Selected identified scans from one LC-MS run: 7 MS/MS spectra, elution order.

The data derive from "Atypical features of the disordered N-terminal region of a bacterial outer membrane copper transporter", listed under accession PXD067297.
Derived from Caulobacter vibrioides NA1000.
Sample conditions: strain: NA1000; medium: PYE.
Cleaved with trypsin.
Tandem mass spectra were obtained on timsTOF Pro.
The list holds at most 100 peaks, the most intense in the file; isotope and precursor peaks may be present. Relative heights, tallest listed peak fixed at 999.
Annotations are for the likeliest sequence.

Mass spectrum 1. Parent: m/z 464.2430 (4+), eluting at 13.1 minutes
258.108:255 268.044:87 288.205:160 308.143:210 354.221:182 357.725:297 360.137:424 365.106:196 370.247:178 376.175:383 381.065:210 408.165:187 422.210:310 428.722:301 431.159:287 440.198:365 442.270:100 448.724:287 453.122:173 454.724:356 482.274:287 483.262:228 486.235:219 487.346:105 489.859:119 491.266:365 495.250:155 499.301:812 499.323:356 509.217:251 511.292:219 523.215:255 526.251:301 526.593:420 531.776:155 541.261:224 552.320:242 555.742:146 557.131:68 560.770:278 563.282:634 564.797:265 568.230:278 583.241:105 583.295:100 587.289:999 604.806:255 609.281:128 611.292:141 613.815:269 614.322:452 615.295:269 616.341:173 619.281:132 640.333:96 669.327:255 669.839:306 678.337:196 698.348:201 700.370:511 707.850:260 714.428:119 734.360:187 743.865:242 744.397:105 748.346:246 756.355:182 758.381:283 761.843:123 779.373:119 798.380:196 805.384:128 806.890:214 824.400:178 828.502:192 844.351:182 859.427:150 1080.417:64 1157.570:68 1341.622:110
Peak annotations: 288.205 [y2], 442.270 [y4], 499.301 [y5], 614.322 [y6], 758.381 [y8], 563.282 [y11^2], 613.815 [y12^2], 806.890 [y15^2], 370.247 [b3], 422.210 [b7^2], 678.337 [b12^2], 748.346 [b14^2], 482.274 [y5-NH3], 604.806 [y12-H2O^2], 734.360 [y14-NH3^2], 798.380 [y15-NH3^2], 611.292 [b5-NH3], 491.266 [b8-H2O^2], 669.327 [b12-H2O^2]
Likeliest peptide: KIQEETNRPGSDGT[Dehydrated]ALR
Match probability: 0.85
Other candidates: n/a

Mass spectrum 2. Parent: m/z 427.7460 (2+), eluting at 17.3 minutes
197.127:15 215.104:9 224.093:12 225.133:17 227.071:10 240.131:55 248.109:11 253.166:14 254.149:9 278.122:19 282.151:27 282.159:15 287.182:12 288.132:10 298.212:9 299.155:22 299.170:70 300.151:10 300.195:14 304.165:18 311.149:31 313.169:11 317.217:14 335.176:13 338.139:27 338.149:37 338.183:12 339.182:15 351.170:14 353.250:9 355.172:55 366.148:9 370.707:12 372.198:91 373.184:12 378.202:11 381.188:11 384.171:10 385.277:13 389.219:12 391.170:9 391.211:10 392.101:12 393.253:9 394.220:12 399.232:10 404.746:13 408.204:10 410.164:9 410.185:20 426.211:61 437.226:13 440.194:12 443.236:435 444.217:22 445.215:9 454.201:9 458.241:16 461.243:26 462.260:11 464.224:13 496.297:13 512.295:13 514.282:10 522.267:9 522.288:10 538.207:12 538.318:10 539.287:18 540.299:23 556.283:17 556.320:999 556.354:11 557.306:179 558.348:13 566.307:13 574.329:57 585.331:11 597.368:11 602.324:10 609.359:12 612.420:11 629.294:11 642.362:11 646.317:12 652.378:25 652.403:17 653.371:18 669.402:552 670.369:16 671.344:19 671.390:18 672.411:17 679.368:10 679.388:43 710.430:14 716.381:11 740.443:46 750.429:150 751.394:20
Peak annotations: 372.198 [y3], 443.236 [y4], 556.320 [y5], 669.402 [y6], 740.443 [y7], 299.170 [b3], 355.172 [y3-NH3], 539.287 [y5-NH3], 652.378 [y6-NH3], 298.212 [internal AIL]
Likeliest peptide: NAILANT[Dehydrated]R
Match probability: 0.85
Other candidates: n/a

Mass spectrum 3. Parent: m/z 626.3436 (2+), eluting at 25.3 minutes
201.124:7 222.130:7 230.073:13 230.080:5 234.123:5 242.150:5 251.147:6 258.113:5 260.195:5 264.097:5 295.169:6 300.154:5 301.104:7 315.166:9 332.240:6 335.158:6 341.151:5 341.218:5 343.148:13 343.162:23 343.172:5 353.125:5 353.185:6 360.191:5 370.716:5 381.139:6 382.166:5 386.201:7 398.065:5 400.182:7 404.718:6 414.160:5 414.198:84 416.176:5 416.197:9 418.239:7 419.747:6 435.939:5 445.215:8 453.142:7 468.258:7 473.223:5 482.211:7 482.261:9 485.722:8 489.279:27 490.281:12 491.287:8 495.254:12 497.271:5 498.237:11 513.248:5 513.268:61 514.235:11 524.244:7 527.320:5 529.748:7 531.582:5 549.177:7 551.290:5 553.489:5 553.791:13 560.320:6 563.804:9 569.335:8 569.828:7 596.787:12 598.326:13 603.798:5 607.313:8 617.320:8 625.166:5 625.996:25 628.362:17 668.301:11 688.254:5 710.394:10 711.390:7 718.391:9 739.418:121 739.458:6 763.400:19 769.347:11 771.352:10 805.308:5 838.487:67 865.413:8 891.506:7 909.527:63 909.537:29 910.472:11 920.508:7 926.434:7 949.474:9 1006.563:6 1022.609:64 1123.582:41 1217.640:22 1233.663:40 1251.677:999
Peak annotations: 418.239 [y3], 489.279 [y4], 739.418 [y6], 838.487 [y7], 419.747 [y7^2], 909.527 [y8], 1022.609 [y9], 230.073 [b3], 343.162 [b4], 414.198 [b5], 513.268 [b6], 763.400 [b8], 949.474 [b10], 891.506 [y8-H2O], 560.320 [y10-H2O^2], 495.254 [b6-H2O], 315.166 [a4], 386.201 [a5], 1251.677 [parent], 300.154 [internal DLA], 343.172 [internal ADR], 490.281 [y4 isotope]
Likeliest peptide: GGDLAVIHADRK
Match probability: 0.90
Other candidates: n/a

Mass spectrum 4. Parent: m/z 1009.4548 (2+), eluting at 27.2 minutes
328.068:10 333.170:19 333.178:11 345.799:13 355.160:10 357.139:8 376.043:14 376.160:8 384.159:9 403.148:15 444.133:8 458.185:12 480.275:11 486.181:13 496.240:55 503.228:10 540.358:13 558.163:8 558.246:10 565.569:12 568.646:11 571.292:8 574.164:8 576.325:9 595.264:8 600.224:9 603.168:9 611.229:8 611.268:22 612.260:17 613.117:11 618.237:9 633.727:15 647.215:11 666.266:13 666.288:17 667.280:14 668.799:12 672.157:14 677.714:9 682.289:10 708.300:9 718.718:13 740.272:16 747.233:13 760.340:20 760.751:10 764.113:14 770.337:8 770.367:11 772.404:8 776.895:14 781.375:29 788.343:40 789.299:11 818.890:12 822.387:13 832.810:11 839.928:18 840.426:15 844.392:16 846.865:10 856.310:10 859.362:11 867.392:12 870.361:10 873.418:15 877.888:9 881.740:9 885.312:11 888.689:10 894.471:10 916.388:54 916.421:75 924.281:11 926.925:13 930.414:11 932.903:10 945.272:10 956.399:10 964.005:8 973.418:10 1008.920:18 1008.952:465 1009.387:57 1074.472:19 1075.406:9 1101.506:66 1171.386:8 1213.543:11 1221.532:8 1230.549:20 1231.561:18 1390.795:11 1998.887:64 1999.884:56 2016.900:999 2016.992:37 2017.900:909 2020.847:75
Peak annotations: 333.178 [y3], 496.240 [y4], 611.268 [y5], 781.375 [y7], 1230.549 [y11], 822.387 [y16^2], 930.414 [y18^2], 618.237 [b7], 788.343 [b9], 916.388 [b10], 973.418 [b11], 1074.472 [b12], 1213.543 [y11-NH3], 357.139 [b4-H2O], 486.181 [b5-H2O], 600.224 [b7-H2O], 770.337 [b9-H2O], 956.399 [b11-NH3], 2017.900 [parent], 1231.561 [y11 isotope]
Likeliest peptide: TGDTEGGAVQGTYGLN[Deamidated]YGEK
Match probability: 0.90
Other candidates: n/a

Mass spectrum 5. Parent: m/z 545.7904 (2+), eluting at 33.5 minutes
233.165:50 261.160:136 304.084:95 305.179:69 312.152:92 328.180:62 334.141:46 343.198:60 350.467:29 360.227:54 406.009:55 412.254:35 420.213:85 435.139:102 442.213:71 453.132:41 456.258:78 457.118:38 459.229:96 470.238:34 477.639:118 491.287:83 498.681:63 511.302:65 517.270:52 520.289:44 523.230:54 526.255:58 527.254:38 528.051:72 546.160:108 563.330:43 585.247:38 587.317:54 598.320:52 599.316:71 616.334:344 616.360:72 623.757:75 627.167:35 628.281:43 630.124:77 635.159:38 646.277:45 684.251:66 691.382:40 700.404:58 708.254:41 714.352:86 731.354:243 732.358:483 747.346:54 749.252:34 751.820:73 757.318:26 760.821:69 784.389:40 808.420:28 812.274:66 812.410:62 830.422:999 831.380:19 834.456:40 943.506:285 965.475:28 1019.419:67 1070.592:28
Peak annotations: 305.179 [y3], 420.213 [y4], 616.334 [y6], 731.354 [y7], 830.422 [y8], 943.506 [y9], 261.160 [b2], 360.227 [b3], 598.320 [y6-H2O], 812.410 [y8-H2O], 233.165 [a2], 312.152 [internal VDP]
Likeliest peptide: FLVDPVDGTK
Match probability: 0.99
Other candidates: n/a

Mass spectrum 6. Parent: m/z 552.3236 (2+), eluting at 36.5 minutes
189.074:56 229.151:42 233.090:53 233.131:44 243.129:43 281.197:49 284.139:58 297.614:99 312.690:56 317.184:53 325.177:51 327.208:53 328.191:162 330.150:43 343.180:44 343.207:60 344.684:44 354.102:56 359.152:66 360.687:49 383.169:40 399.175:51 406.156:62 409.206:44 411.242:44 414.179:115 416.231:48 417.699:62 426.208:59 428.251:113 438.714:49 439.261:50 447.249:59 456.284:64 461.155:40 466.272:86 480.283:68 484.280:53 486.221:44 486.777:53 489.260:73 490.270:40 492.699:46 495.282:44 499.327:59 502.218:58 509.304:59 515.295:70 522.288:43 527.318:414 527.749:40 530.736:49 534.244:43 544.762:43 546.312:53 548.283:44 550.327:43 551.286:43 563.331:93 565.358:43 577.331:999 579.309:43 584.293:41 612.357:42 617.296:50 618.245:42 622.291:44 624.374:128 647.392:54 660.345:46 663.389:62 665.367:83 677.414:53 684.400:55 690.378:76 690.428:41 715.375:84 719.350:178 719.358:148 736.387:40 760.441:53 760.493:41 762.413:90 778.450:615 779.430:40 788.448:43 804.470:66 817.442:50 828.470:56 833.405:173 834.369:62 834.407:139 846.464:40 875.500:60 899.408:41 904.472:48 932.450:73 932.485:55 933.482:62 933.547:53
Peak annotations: 229.151 [y2], 480.283 [y5], 577.331 [y6], 690.428 [y7], 527.318 [b5], 624.374 [b6], 312.690 [b6^2], 778.450 [b8], 875.500 [b9], 486.777 [b10^2], 281.197 [b3-H2O], 509.304 [b5-H2O], 760.441 [b8-H2O], 499.327 [a5], 456.284 [internal KVDI]
Likeliest peptide: AKVDIPPGPPI
Match probability: 0.98
Other candidates: n/a

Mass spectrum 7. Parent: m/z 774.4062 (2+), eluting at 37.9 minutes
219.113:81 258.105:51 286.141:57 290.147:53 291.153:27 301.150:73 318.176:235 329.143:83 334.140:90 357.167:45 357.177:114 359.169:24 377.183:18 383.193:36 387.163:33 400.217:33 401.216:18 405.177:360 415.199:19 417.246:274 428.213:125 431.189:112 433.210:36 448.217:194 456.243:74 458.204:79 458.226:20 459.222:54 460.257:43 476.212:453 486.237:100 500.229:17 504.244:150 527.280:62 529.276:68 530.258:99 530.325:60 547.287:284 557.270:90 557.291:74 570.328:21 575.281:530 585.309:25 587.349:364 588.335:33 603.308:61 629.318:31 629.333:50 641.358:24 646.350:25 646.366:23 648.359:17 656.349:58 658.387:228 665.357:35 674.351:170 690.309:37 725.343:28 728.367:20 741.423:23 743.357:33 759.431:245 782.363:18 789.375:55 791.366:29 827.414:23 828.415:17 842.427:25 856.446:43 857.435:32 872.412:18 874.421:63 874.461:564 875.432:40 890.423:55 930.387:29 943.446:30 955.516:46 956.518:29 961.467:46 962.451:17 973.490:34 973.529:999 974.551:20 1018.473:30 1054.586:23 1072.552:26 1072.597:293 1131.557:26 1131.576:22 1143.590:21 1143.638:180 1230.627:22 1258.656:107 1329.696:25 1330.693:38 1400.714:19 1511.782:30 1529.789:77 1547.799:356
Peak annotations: 318.176 [y3], 417.246 [y4], 530.325 [y5], 587.349 [y6], 658.387 [y7], 759.431 [y8], 874.461 [y9], 973.529 [y10], 1072.597 [y11], 1143.638 [y12], 1258.656 [y13], 1329.696 [y14], 665.357 [y14^2], 1400.714 [y15], 219.113 [b2], 290.147 [b3], 405.177 [b4], 476.212 [b5], 575.281 [b6], 674.351 [b7], 789.375 [b8], 890.423 [b9], 961.467 [b10], 1018.473 [b11], 1131.576 [b12], 1230.627 [b13], 301.150 [y3-NH3], 400.217 [y4-NH3], 570.328 [y6-NH3], 641.358 [y7-NH3], 741.423 [y8-H2O], 856.446 [y9-H2O], 857.435 [y9-NH3], 955.516 [y10-H2O], 1054.586 [y11-H2O], 387.163 [b4-H2O], 458.204 [b5-H2O], 557.270 [b6-H2O], 656.349 [b7-H2O], 872.412 [b9-H2O], 943.446 [b10-H2O], 377.183 [a4], 448.217 [a5], 547.287 [a6], 646.350 [a7], 1547.799 [parent], 286.141 [internal DAV], 329.143 [internal AADA], 357.177 [internal ADAV], 401.216 [y4-NH3 isotope], 956.518 [y10-H2O isotope], 1330.693 [y14 isotope]
Likeliest peptide: FAADAVVDTAGIVNGK
Match probability: 0.99
Other candidates: n/a